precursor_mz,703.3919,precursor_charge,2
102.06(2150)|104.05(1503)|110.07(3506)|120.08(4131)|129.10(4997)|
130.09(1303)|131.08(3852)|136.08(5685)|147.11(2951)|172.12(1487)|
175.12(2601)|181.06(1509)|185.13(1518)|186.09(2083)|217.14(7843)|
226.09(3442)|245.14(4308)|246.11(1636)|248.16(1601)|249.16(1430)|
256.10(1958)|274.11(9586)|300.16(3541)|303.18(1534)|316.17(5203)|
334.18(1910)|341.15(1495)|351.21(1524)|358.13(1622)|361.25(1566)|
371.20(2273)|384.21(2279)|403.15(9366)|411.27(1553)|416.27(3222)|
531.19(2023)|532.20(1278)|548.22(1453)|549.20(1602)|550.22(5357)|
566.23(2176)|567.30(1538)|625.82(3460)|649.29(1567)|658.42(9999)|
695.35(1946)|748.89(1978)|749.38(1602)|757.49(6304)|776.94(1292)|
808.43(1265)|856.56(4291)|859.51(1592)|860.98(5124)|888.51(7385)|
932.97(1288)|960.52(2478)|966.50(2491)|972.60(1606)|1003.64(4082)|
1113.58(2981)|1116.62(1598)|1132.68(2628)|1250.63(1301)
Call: [Carbamidomethyl]-TDEFVVPTVITK
Confidence: favoured, 70%
Neutral mass: 1404.769 Da
Assigned peaks: {"y6": 658.42, "b2": 274.11, "b3": 403.15, "y7": 757.49, "b4": 550.22, "y1-18": 129.10, "y8": 856.56, "imm(F)": 120.08, "y9": 1003.64, "a1": 131.08, "y1": 147.11, "y10": 1132.68, "imm(E)": 102.06, "b2-18": 256.10, "a2": 246.11, "y2": 248.16, "b5": 649.29, "y3": 361.25, "int. PTVI": 411.27, "y1-17": 130.09}

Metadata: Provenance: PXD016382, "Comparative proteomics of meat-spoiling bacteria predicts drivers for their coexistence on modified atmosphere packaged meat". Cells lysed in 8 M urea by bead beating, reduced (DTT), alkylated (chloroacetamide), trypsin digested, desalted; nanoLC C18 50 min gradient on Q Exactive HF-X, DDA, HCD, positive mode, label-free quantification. Sample conditions: material: bacterial cells; medium: meat simulation medium; time: exponential growth phase. Protease for the digest: trypsin. Mass spectrometer Q Exactive HF-X, fragmentation HCD.